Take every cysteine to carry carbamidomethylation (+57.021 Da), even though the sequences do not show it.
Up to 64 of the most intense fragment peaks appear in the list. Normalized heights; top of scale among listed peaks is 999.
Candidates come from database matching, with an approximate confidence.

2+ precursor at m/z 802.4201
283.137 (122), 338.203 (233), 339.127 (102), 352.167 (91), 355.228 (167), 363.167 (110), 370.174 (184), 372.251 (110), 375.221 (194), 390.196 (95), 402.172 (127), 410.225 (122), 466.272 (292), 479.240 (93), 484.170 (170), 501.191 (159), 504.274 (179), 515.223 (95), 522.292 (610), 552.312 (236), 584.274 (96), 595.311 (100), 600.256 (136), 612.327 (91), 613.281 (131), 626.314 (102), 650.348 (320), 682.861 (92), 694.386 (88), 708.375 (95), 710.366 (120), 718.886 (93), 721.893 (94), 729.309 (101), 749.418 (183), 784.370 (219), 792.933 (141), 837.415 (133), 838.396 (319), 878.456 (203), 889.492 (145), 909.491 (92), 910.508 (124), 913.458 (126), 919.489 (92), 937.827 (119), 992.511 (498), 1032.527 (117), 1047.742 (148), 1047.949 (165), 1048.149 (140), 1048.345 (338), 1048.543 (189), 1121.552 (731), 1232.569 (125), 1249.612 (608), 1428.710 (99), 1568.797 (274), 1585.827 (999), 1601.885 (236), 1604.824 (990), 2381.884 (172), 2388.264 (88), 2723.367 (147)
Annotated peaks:
375.221	y3
522.292	y4
650.348	y5
749.418	y6
878.456	y7
992.511	y8
1121.552	y9
1249.612	y10
355.228	b3
612.327	b5
504.274	y4-H2O
1232.569	y10-NH3
338.203	b3-NH3
466.272	b4-NH3
595.311	b5-NH3
708.375	b6-H2O
837.415	b7-H2O
838.396	b7-NH3
501.191	internal QENE
Rank 1: QLLQENEVQFLDK [near certain]
PTMs: none; Precursor mass error: +0.2 ppm; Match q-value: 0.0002; Source protein: Fibrinogen-like protein 1 (FGL1, Q08830); Position in protein: 53-65; Neutral mass: 1602.826 Da; Order not fixed by the main ion series: Q1-L3, L11-K13

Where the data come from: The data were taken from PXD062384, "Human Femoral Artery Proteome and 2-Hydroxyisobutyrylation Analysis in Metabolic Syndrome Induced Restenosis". The sample analysed here came from Homo sapiens. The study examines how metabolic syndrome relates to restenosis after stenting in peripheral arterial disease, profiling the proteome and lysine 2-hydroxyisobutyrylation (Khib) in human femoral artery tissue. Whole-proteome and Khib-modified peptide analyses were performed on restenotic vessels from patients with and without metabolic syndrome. The protease used was trypsin. The experiment used timsTOF Pro as its mass spectrometer. The software merged each recognised isotope cluster into one peak at charge 1.